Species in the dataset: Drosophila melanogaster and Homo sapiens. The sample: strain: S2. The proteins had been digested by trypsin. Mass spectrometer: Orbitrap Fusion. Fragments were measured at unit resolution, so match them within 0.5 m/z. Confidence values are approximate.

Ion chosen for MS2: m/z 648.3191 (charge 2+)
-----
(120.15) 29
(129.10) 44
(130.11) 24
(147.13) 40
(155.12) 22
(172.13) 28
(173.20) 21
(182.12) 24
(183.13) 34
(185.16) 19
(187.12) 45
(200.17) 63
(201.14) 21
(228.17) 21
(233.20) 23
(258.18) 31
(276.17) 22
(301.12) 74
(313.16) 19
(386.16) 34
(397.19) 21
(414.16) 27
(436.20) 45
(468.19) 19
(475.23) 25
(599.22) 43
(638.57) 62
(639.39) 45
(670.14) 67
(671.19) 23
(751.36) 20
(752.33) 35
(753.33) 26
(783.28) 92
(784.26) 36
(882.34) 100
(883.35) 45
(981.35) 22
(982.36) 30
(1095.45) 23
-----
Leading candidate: GENIVLAYC[Carbamidomethyl]EK
Estimated probability: 0.99
Other candidates: none
Modifications: carbamidomethylation on C9
Formula: C56H90N14O19S
Monoisotopic mass: 1294.6227 Da
Share of listed intensity explained: 52%
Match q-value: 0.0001
Taxon: Drosophila melanogaster
Measured neutral mass: 1294.624 Da
Fragment annotation:
  129.10 y1-H2O
  147.13 y1
  187.12 b2
  276.17 y2
  301.12 b3
  386.16 a4
  397.19 b4-NH3
  414.16 b4
  436.20 y3
  599.22 y4
  670.14 y5
  671.19 y5 isotope
  783.28 y6
  784.26 y6 isotope
  882.34 y7
  883.35 y7 isotope